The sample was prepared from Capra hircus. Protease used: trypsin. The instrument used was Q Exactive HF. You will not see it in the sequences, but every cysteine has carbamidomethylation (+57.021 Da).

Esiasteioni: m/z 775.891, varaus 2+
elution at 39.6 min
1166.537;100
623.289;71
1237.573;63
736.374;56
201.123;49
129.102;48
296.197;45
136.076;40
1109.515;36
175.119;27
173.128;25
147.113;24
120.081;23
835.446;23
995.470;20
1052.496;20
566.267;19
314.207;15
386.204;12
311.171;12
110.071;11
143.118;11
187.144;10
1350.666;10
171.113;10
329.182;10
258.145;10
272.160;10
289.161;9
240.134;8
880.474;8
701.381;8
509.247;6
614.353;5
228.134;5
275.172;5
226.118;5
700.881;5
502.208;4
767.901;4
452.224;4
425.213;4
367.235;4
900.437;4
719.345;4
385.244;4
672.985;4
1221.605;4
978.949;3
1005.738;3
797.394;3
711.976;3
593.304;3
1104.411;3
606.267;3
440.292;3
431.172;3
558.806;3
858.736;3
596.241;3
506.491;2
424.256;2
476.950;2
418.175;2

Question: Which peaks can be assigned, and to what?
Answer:
mz,ion
175.119,y1 +R
289.161,y3 +GG
452.224,y4 +Y
509.247,y5 +G
566.267,y6 +G
623.289,y7 +G
736.374,y8 +I
835.446,y9 +V
995.470,y10 +C
1052.496,y11 +G
1109.515,y12 +G
1166.537,y13 +G
1237.573,y14 +A
1350.666,y15 +I
719.345,y16(2+) +S
201.123,b2 +IS
314.207,b3 +I
385.244,b4 +A
606.267,y7-NH3
296.197,b3-H2O
367.235,b4-H2O
424.256,b5-H2O
797.394,b9-H2O
173.128,a2
143.118,int(IG-CO)
171.113,int(IG)
228.134,int(IGG)
272.160,int(SIA)
329.182,int(SIAG)
136.076,imm(Y)

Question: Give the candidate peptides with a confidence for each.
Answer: ISIAGGGCVIGGGYGGR (99%)

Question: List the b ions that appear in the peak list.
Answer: b2, b3 and b4.